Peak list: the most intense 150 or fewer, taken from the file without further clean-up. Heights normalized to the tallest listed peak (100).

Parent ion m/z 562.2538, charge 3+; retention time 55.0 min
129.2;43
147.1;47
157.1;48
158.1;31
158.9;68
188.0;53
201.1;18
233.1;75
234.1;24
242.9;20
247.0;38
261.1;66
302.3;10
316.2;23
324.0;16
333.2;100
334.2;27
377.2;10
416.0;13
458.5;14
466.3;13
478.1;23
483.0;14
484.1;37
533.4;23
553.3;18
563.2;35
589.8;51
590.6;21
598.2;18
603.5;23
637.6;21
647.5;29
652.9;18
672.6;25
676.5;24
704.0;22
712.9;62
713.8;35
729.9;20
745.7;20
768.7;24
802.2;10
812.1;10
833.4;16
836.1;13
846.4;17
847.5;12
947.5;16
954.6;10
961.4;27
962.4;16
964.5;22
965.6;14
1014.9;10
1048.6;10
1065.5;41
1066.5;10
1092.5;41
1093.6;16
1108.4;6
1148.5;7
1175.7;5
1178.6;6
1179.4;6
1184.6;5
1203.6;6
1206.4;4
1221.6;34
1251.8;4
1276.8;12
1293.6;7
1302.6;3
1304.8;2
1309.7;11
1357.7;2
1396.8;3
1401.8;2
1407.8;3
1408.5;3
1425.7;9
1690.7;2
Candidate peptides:
1. MEMDLTMQRTDWK (confidence 0.99)
Chemical formula: C70H113N19O23S3
Monoisotopic mass: 1683.7419 Da
Explained intensity: 42%
Bonds covered: 8 of 12
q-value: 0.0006
From protein: E3 ubiquitin-protein ligase TRIM21 (Trim21, Q62191)
Protein's organism: Mus musculus
Observed mass: 1683.740 Da
Fragment annotation: y1 at 147.1; y2 at 333.2; y6 at 833.4; y7 at 964.5; y7++ at 483.0; y8 at 1065.5; y8++ at 533.4; y9 at 1178.6; y9++ at 589.8; y10 at 1293.6; y10++ at 647.5; y11++ at 712.9; b2 at 261.1; y1-H2O at 129.2; y11-H2O++ at 704.0; b2-H2O at 242.9; a2 at 233.1; a9 at 1108.4; imm. W at 158.9; y7 isotope at 965.6; y8 isotope at 1066.5

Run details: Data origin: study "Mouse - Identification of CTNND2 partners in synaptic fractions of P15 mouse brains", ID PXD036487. The sample originates from Mus musculus. Cleaved with trypsin. Which instrument and fragmentation? Orbitrap Fusion and HCD. Fragment tolerance: 0.5 m/z.